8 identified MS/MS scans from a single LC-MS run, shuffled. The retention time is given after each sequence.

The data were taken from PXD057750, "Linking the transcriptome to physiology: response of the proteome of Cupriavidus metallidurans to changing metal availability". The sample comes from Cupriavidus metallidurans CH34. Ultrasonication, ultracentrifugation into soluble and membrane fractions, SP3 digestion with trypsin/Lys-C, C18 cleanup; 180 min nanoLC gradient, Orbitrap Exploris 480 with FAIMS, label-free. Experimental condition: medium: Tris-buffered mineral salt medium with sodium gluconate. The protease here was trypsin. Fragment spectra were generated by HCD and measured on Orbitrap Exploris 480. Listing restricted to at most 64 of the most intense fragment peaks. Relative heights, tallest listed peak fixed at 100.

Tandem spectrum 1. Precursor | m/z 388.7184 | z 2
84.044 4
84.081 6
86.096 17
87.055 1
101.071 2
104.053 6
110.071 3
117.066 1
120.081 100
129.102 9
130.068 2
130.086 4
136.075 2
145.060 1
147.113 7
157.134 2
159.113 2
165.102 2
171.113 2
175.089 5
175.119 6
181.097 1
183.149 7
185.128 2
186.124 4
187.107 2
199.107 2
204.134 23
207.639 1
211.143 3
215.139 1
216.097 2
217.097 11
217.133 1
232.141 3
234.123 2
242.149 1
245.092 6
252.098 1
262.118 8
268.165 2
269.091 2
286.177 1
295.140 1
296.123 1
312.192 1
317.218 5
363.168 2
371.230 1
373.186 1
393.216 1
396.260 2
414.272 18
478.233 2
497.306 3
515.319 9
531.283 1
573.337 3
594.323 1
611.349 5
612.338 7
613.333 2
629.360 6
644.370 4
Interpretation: FNTPIGK
Chance of being right: 0.99
Matched peaks:
y1: 147.113
y2: 204.134
y3: 317.218
y4: 414.272
y4++: 207.639
y5: 515.319
y6: 629.360
b2: 262.118
b3: 363.168
y1-H2O: 129.102
y1-NH3: 130.086
y2-H2O: 186.124
y2-NH3: 187.107
y4-H2O: 396.260
y5-H2O: 497.306
y6-H2O: 611.349
y6-NH3: 612.338
b2-NH3: 245.092
a2: 234.123
IG internal: 171.113
TP-H2O internal: 181.097
PI-CO internal: 183.149
TP internal: 199.107
PI internal: 211.143
NT internal: 216.097
PIG internal: 268.165
TPI internal: 312.192
imm K-NH3: 84.081
imm L/I: 86.096
imm N: 87.055
imm F: 120.081
Eluted at 42.3 min

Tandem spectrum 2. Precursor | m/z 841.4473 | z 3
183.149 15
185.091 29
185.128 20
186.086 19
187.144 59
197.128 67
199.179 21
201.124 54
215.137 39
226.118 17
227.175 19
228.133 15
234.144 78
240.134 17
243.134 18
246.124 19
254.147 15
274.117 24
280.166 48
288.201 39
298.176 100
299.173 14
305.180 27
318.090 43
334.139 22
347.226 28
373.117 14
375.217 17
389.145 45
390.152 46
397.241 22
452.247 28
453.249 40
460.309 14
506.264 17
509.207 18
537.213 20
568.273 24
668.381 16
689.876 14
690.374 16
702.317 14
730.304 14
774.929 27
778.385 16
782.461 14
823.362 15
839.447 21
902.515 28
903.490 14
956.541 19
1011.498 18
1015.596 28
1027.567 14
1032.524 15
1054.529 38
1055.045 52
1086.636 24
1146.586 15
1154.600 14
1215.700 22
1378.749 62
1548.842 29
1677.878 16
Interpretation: LTTVSDDLEGIYEALKENALLSK
Chance of being right: 0.99
Matched peaks:
y2: 234.144
y3: 347.226
y4: 460.309
y8: 902.515
y9: 1015.596
y10: 1086.636
y11: 1215.700
y12: 1378.749
y12++: 689.876
y14: 1548.842
y14++: 774.929
y15: 1677.878
y15++: 839.447
y19++: 1054.529
y21++: 1154.600
b2: 215.137
b2-H2O: 197.128
b3-H2O: 298.176
b4-H2O: 397.241
a2: 187.144
AL internal: 185.128
NA internal: 186.086
LL-CO internal: 199.179
LL internal: 227.175
LE internal: 243.134
SDD internal: 318.090
y12++ iso1: 690.374
Eluted at 153.5 min

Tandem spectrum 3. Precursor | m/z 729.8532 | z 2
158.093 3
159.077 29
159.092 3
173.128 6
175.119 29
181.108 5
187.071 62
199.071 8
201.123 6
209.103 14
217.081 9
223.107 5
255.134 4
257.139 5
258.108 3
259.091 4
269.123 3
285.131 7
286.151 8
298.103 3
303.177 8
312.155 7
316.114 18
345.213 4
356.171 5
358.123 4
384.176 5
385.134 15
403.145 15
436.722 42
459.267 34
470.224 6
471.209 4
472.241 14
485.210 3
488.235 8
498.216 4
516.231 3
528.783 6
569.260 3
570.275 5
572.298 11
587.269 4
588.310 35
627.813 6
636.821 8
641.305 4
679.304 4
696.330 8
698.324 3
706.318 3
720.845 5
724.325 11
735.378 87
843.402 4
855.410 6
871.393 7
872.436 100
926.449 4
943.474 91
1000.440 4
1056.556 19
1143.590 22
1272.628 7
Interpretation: GEESLAHFEGVQR
Chance of being right: 0.99
Matched peaks:
y1: 175.119
y2: 303.177
y4: 459.267
y5: 588.310
y6: 735.378
y7: 872.436
y7++: 436.722
y8: 943.474
y8++: 472.241
y9: 1056.556
y9++: 528.783
y10: 1143.590
y10++: 572.298
y11: 1272.628
y11++: 636.821
b2: 187.071
b3: 316.114
b4: 403.145
b5: 516.231
b6: 587.269
b7: 724.325
b8: 871.393
b9: 1000.440
y1-NH3: 158.093
y2-NH3: 286.151
y7-NH3: 855.410
y8-NH3: 926.449
y11-H2O++: 627.813
b3-H2O: 298.103
b4-H2O: 385.134
b5-H2O: 498.216
b6-H2O: 569.260
b7-H2O: 706.318
a2: 159.077
a5: 488.235
a7: 696.330
a8: 843.402
parent-H2O++: 720.845
SL-CO internal: 173.128
AH-CO internal: 181.108
ES-H2O internal: 199.071
SL internal: 201.123
AH internal: 209.103
ES internal: 217.081
EE internal: 259.091
AHF internal: 356.171
Eluted at 122.6 min

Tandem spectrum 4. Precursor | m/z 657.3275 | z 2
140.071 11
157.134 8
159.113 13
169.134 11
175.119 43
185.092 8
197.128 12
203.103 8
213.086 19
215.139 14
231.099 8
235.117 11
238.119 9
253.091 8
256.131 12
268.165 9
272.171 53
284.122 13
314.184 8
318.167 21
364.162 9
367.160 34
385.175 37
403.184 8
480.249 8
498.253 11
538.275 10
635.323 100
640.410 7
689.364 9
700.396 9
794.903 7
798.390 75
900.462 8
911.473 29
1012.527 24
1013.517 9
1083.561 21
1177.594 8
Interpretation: ETATIYPHEPR
Chance of being right: 0.99
Matched peaks:
y1: 175.119
y2: 272.171
y4: 538.275
y5: 635.323
y5++: 318.167
y6: 798.390
y7: 911.473
y8: 1012.527
y9: 1083.561
b2: 231.099
b4: 403.184
b2-H2O: 213.086
b3-H2O: 284.122
b4-H2O: 385.175
b5-H2O: 498.253
a2: 203.103
TI-H2O internal: 197.128
TI internal: 215.139
PH internal: 235.117
PHE internal: 364.162
Eluted at 62.2 min

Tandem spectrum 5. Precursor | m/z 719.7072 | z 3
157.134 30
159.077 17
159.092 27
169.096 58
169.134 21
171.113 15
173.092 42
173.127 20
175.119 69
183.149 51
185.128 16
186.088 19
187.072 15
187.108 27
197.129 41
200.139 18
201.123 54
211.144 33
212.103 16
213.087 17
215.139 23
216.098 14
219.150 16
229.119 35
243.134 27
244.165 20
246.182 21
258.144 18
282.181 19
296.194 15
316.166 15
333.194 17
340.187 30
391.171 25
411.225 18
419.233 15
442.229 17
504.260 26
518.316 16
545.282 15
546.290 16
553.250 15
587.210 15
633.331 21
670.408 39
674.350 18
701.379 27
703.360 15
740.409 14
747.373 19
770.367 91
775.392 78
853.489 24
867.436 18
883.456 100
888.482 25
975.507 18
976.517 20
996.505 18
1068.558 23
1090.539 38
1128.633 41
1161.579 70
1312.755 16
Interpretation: KPETDAQLIADSITQQ[Deamidated]LER
Chance of being right: 0.90
Alternative assignments: KPETDAQLIADSITQ[Deamidated]QLER (prob. 0.05)
The doubt is over which residue is modified.
Matched peaks, assuming the first:
y1: 175.119
y4: 546.290
y5: 674.350
y6: 775.392
y7: 888.482
y8: 975.507
y9: 1090.539
y10: 1161.579
b7: 770.367
b8: 883.456
b8++: 442.229
b3-H2O++: 169.096
y8 iso1: 976.517
Eluted at 122.3 min

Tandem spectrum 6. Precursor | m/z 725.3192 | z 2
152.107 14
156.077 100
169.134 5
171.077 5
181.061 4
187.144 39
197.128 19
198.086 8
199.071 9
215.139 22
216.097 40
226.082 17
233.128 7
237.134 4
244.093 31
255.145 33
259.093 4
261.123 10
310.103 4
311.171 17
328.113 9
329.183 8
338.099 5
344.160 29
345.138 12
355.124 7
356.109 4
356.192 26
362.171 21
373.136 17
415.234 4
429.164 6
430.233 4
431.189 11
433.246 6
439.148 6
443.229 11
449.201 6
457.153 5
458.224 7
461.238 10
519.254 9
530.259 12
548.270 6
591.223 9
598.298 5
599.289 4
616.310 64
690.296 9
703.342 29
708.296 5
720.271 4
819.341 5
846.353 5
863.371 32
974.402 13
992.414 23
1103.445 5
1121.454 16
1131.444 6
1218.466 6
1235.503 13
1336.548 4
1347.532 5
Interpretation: LTNEEC[Carbamidomethyl]SPYTVH
Chance of being right: 0.99
Matched peaks:
y1: 156.077
y2: 255.145
y3: 356.192
y4: 519.254
y5: 616.310
y6: 703.342
y7: 863.371
y8: 992.414
y9: 1121.454
y10: 1235.503
y11: 1336.548
b2: 215.139
b3: 329.183
b4: 458.224
y2-H2O: 237.134
y5-H2O: 598.298
y8-H2O: 974.402
y9-H2O: 1103.445
y10-NH3: 1218.466
b2-H2O: 197.128
b3-H2O: 311.171
a2: 187.144
TN-H2O internal: 198.086
TN internal: 216.097
NE-H2O internal: 226.082
PY-CO internal: 233.128
NE internal: 244.093
EE internal: 259.093
PY internal: 261.123
PYT-H2O internal: 344.160
TNE internal: 345.138
NEE-H2O internal: 355.124
PYT internal: 362.171
NEE internal: 373.136
SPYT internal: 449.201
PYTV internal: 461.238
Eluted at 36.5 min

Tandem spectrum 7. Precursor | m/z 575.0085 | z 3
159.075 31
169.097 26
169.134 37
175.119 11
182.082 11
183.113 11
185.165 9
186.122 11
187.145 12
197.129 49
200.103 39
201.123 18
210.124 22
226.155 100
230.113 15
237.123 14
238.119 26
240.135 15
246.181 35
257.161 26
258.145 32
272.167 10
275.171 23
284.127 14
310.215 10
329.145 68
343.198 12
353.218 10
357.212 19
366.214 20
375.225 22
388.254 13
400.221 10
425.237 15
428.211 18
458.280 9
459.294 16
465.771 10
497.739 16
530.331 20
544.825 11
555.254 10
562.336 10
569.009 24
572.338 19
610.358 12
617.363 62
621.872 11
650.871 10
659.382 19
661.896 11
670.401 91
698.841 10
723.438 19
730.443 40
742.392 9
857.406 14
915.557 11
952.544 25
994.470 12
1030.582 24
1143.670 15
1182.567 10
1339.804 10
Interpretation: GTPKPVIDK[Carbamidomethyl]LSAALQK
Chance of being right: 0.90
Matched peaks:
y2: 275.171
y3: 388.254
y4: 459.294
y5: 530.331
y6: 617.363
y7: 730.443
y8: 915.557
y8++: 458.280
y9: 1030.582
y10: 1143.670
y10++: 572.338
y11++: 621.872
y12: 1339.804
y12++: 670.401
b2: 159.075
y2-H2O: 257.161
y2-NH3: 258.145
y7-NH3++: 357.212
y12-NH3++: 661.896
b3-H2O: 238.119
b4-H2O: 366.214
b6-H2O: 562.336
b10-H2O++: 544.825
b13-H2O++: 659.382
parent-H2O+++: 569.009
PV-CO internal: 169.134
LS-H2O internal: 183.113
PV internal: 197.129
LS internal: 201.123
PK internal: 226.155
SAA internal: 230.113
LSAA internal: 343.198
PVID internal: 425.237
PVIDK[Carbamidomethyl] internal: 610.358
PVIDK[Carbamidomethyl]L internal: 723.438
Eluted at 69.0 min

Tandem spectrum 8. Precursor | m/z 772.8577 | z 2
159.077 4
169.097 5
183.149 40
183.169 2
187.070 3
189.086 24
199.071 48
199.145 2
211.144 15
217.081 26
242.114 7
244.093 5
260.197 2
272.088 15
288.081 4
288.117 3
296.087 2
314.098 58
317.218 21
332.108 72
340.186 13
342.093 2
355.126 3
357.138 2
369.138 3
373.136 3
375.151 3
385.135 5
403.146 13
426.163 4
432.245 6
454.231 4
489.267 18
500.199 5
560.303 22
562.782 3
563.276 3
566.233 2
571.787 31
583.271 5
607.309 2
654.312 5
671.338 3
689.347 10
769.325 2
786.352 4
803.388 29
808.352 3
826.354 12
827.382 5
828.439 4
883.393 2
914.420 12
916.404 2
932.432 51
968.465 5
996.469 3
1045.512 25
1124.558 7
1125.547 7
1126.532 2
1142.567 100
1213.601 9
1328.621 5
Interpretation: DTDAPIENEAGN[Deamidated]GLK
Chance of being right: 0.99
Matched peaks:
y2: 260.197
y3: 317.218
y4: 432.245
y5: 489.267
y6: 560.303
y7: 689.347
y8: 803.388
y9: 932.432
y10: 1045.512
y11: 1142.567
y11++: 571.787
y12: 1213.601
y12++: 607.309
y13: 1328.621
b2: 217.081
b3: 332.108
b4: 403.146
b5: 500.199
y7-H2O: 671.338
y9-H2O: 914.420
y11-H2O: 1124.558
y11-NH3: 1125.547
y11-H2O++: 562.782
y11-NH3++: 563.276
b2-H2O: 199.071
b3-H2O: 314.098
b4-H2O: 385.135
a2: 189.086
a4: 375.151
DA-CO internal: 159.077
AP internal: 169.097
PI-CO internal: 183.149
DA internal: 187.070
PI internal: 211.144
EN internal: 244.093
TDA internal: 288.117
PIE internal: 340.186
ENE-H2O internal: 355.126
ENE internal: 373.136
PIEN internal: 454.231
PIENE internal: 583.271
PIENEA internal: 654.312
Eluted at 49.0 min